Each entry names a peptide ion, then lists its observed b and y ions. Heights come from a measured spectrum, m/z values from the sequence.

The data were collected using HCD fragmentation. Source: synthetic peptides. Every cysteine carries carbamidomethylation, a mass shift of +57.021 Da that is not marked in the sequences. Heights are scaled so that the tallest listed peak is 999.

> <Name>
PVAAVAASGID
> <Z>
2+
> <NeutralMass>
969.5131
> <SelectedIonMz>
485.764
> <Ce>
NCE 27
M/Z height Annotation
134.04 530 y1
197.13 112 b2
247.13 347 y2
268.17 173 b3
304.15 71 y3
339.20 357 b4
391.18 143 y4
438.27 398 b5
462.22 51 y5
509.31 550 b6
533.26 61 y6
580.35 285 b7
667.38 112 b8
724.40 999 b9
837.48 51 b10

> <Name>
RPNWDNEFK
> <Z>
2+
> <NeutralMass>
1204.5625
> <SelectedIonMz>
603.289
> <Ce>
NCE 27
M/Z height Annotation
147.11 320 y1
254.16 50 b2
294.18 609 y2
368.20 30 b3
392.18 30 b6^2
423.22 20 y3
456.70 110 b7^2
537.27 220 y4
554.28 40 b4
652.29 40 y5
669.31 360 b5
783.35 150 b6
838.37 10 y6
912.40 999 b7
952.42 20 y7
1049.47 70 y8
1059.46 390 b8

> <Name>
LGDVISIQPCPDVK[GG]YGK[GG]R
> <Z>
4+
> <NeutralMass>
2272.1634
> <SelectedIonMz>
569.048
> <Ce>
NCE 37
M/Z height Annotation
171.11 80 b2
175.12 210 y1
286.14 430 b3
385.21 260 b4
417.26 90 y2
440.24 80 y5^2
474.28 340 y3
489.78 70 y6^2
498.29 90 b5
547.29 40 y7^2
585.32 130 b6
595.82 559 y8^2
637.34 739 y4
675.83 150 y9^2
724.36 190 y10^2
879.48 370 y5
978.55 330 y6
1093.57 160 y7
1190.63 999 y8
1350.66 70 y9
1447.71 50 y10

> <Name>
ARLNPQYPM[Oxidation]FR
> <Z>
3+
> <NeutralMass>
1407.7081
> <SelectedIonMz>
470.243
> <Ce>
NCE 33
M/Z height Annotation
175.12 100 y1
228.15 60 b2
276.67 170 b5^2
283.64 140 y4^2
322.19 70 y2
340.70 30 b6^2
341.23 30 b3
365.17 10 y5^2
422.23 30 b7^2
455.27 999 b4
469.22 60 y3
477.73 20 y7^2
552.33 30 b5
566.28 639 y4
680.38 420 b6
729.34 170 y5
843.45 30 b7
857.40 10 y6